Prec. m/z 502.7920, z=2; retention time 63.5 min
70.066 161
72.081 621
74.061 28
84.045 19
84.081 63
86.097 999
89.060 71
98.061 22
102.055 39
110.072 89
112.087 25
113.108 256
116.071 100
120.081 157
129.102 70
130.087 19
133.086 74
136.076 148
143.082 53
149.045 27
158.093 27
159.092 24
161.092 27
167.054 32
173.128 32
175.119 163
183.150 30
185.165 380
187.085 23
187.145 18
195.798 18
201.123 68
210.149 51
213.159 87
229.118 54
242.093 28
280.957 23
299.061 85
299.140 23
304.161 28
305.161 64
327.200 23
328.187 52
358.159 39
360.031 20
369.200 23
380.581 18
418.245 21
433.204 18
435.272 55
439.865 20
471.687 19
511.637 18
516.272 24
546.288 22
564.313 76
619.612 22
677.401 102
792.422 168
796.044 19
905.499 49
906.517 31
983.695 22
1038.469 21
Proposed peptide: VLDLELFR
Posterior probability: 99%
Also possible: nothing close
Formula: C47H77N11O13; Calculated mass: 1003.5702 Da; Precursor error: -0.8 ppm; Share of listed intensity explained: 63%; Bond coverage: 6 of 7; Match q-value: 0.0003; Species: Elysia crispata; Observed mass: 1003.569 Da
What each peak is:
* 175.119 = y1
* 435.272 = y3
* 564.313 = y4
* 677.401 = y5
* 792.422 = y6
* 905.499 = y7
* 213.159 = b2
* 328.187 = b3
* 158.093 = y1-NH3
* 305.161 = y2-NH3
* 418.245 = y3-NH3
* 185.165 = a2
* 201.123 = LD-CO internal
* 229.118 = LD internal
* 358.159 = DLE internal
* 72.081 = imm(V)
* 84.045 = imm(E-H2O)
* 86.097 = imm(L/I)
* 102.055 = imm(E)
* 112.087 = imm(R-NH3)
* 120.081 = imm(F)

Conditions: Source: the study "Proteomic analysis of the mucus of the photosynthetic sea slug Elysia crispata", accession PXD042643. Species of origin: Elysia crispata. Recorded for this sample: material: mucus; time: adult. The enzyme used for digestion was trypsin. Note that the data were acquired on Q Exactive with HCD fragmentation.